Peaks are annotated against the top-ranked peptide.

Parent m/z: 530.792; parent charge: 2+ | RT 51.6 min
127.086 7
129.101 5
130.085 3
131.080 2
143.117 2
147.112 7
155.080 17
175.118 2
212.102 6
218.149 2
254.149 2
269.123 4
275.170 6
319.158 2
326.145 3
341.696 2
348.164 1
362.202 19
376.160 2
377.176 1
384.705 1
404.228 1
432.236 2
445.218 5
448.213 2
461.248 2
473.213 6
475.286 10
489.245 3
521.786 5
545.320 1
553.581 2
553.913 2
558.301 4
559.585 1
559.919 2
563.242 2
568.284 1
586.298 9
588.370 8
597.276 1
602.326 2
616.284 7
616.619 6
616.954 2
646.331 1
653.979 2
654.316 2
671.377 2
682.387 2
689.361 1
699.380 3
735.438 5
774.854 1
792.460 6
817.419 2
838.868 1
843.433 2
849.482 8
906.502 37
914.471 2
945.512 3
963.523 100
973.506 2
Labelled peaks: 127.086 a2+, 129.101 y1-H2O+, 130.085 y1-NH3+, 147.112 y1+, 155.080 b2+, 212.102 b3+, 218.149 y2+, 269.123 b4+, 275.170 y3+, 326.145 b5+, 362.202 y4+, 445.218 a6+, 473.213 b6+, 475.286 y5+, 521.786 p-H2O++, 558.301 a7+, 568.284 b7-H2O+, 586.298 b7+, 588.370 y6+, 699.380 b8+, 735.438 y7+, 792.460 y8+, 843.433 b10+, 849.482 y9+, 906.502 y10+, 914.471 b11+, 945.512 y11-H2O+, 963.523 y11+
Match: PGGGGFLISGAK [firm, 99%]
PTMs: none
Calculated monoisotopic mass: 1059.5713 Da
Matched intensity: 81%
Backbone bonds with an ion: 11 of 11
Cleavage: one end was not made by the enzyme

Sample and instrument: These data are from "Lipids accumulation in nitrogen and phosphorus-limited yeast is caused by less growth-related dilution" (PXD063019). The study covers Yarrowia lipolytica and Rhodotorula toruloides. Digestion of the proteins employed trypsin. Fragmentation by HCD.